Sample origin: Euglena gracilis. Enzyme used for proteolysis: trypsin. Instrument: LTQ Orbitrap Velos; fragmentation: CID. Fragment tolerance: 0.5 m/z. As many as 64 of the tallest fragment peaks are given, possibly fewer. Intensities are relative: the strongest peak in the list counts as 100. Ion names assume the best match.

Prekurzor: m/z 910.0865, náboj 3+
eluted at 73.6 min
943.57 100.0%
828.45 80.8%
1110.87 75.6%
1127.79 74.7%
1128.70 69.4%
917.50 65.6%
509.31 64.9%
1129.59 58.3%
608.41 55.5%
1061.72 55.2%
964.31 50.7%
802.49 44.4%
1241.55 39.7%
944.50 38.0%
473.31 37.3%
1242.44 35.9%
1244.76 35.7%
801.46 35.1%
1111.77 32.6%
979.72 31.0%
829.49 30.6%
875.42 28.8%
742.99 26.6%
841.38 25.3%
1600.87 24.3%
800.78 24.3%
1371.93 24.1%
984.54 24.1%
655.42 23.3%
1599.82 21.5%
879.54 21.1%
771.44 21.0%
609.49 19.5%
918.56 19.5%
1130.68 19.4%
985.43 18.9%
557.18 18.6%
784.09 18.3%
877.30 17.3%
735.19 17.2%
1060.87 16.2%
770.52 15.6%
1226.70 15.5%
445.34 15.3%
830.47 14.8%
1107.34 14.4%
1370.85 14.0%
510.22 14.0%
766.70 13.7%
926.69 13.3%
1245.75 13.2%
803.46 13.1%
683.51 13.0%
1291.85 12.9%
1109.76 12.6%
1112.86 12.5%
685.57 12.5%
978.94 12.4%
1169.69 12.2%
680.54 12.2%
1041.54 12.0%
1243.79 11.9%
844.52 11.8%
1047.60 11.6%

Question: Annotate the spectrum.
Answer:
| m/z | ion |
|---|---|
| 445.34 | a4 |
| 473.31 | b4 |
| 509.31 | y4 |
| 510.22 | y4 iso1 |
| 608.41 | y5 |
| 609.49 | y5 iso1 |
| 655.42 | b6-H2O |
| 742.99 | b13++ |
| 771.44 | y6 |
| 800.78 | b14++ |
| 801.46 | y13++ |
| 802.49 | b7 |
| 803.46 | b7 iso1 |
| 828.45 | y7 |
| 829.49 | y7 iso1 |
| 917.50 | b8 |
| 918.56 | b8 iso1 |
| 943.57 | y8 |
| 944.50 | y8 iso1 |
| 964.31 | y16++ |
| 979.72 | b17++ |
| 1110.87 | b19++ |
| 1127.79 | b10 |
| 1129.59 | y9 |
| 1130.68 | y9 iso1 |
| 1244.76 | y10 |
| 1245.75 | y10 iso1 |
| 1291.85 | b22++ |
| 1370.85 | b12 |
| 1599.82 | b14 |
| 1600.87 | b14 iso1 |

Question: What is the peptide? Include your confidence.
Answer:
1. YPIVSIEDPLDQNDWDGYVNM[+15.9949]TK, probability 0.99

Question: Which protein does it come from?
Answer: phosphopyruvate hydratase (eno29, Q9LEK6), residues 340 to 362 (other genes whose proteins hold it: 1).

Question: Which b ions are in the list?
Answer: b4, b7, b8, b10, b12, b13, b14, b17, b19 and b22.